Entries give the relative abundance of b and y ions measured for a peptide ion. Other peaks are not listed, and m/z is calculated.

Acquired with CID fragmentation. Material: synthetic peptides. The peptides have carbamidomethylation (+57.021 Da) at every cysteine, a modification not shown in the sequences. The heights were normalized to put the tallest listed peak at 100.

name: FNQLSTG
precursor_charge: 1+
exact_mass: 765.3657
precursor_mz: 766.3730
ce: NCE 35
mz_values: [262.119, 377.203, 390.177, 503.261, 505.262, 590.293, 619.305, 691.341]
intensity_values: [4, 3, 25, 100, 15, 35, 8, 45]
ann: ["b2", "y4", "b3", "b4", "y5", "b5", "y6", "b6"]

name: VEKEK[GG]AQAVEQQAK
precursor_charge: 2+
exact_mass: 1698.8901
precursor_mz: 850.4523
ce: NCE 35
mz_values: [346.208, 357.213, 474.267, 486.256, 486.759, 603.310, 607.828, 672.349, 677.852, 702.378, 728.394, 736.397, 741.881, 773.415, 777.400, 799.431, 800.918, 901.474, 927.489, 972.511, 998.527, 1097.595, 1214.649, 1226.638, 1343.691, 1354.696, 1482.755, 1553.792]
intensity_values: [6, 4, 11, 13, 3, 37, 2, 4, 2, 24, 33, 100, 9, 32, 15, 24, 10, 22, 20, 53, 19, 35, 21, 19, 19, 11, 4, 2]
ann: ["y3", "b3", "y4", "b4", "y9 2+", "y5", "y10 2+", "y11 2+", "b11 2+", "y6", "b5", "y12 2+", "b12 2+", "y7", "b13 2+", "b6", "y13 2+", "y8", "b7", "y9", "b8", "b9", "y10", "b10", "y11", "b11", "b12", "b13"]

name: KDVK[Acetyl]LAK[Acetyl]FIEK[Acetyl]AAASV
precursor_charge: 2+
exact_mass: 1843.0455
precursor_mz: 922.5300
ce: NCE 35
mz_values: [276.155, 343.198, 347.193, 418.230, 489.269, 513.303, 564.345, 574.322, 588.335, 626.387, 628.866, 666.382, 697.424, 713.919, 717.378, 749.437, 751.435, 784.956, 800.969, 820.475, 830.462, 858.483, 863.991, 867.530, 977.530, 1014.598, 1127.682, 1147.636, 1218.673, 1256.725, 1331.757, 1426.830, 1497.868, 1501.862, 1568.905, 1600.931]
intensity_values: [5, 5, 4, 8, 1, 14, 3, 2, 7, 28, 6, 4, 26, 9, 10, 38, 7, 100, 11, 92, 14, 9, 64, 51, 24, 34, 24, 15, 13, 16, 2, 15, 14, 2, 20, 2]
ann: ["y3", "b3", "y4", "y5", "y9 2+", "b4", "b9 2+", "y10 2+", "y6", "b5", "b10 2+", "y12 2+", "b6", "b11 2+", "y7", "b12 2+", "y13 2+", "b13 2+", "y14 2+", "b14 2+", "y8", "y15 2+", "b15 2+", "b7", "y9", "b8", "b9", "y10", "y11", "b10", "y12", "b11", "b12", "y13", "b13", "y14"]